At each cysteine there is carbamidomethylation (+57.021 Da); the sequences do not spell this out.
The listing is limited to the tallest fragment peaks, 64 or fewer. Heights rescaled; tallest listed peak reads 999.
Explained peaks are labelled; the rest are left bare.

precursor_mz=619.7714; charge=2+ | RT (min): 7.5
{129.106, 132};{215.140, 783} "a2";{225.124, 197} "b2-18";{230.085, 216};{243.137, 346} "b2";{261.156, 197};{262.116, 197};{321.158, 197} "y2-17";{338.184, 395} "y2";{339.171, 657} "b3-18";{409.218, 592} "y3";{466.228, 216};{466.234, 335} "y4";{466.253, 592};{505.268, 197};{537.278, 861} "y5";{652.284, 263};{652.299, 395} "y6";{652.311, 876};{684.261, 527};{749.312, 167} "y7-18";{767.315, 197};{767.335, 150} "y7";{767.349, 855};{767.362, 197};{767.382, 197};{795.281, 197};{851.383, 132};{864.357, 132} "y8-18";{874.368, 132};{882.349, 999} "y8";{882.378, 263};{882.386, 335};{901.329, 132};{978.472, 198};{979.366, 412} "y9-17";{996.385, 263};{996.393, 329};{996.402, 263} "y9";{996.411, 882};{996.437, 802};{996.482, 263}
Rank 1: ELNDDDAGAYR [99%]
Molecular formula: C50H75N15O22
Calculated mass: 1237.5211 Da
Mass error: +5.8 ppm
Bonds covered: 8 of 10
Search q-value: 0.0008
Organism: Strongyloides stercoralis
Order not fixed by the main ion series: E1-L2, Y10-R11

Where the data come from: Organism(s): Strongyloides stercoralis. Recorded for this sample: material: infective third-stage larvae (iL3); time: 3 days agar plate culture; extract: RapiGest SF in TEAB lysate, tryptic digest. The proteins underwent trypsin digestion. The measurements were made on TripleTOF 5600.